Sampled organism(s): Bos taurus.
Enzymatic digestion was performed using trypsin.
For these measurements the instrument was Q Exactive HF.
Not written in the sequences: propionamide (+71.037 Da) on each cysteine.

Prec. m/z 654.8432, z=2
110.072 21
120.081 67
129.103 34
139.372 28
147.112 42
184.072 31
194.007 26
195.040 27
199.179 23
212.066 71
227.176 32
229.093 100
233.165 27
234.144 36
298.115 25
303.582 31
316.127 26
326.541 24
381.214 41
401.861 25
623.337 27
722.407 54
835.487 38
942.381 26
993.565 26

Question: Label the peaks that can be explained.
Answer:
| m/z | ion |
|---|---|
| 120.08 | imm. F |
| 129.10 | y1-18 |
| 147.11 | y1 |
| 212.07 | b2-17 |
| 229.09 | b2 |
| 234.14 | y2 |
| 298.12 | b3-18 |
| 316.13 | b3 |
| 381.21 | y3 |
| 623.34 | y5 |
| 722.41 | y6 |
| 835.49 | y7 |
| 993.57 | y9 |

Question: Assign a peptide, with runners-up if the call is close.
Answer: NNSSAIVEIFSK - very high, 99%

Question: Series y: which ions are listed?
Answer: y1, y2, y3, y5, y6, y7 and y9.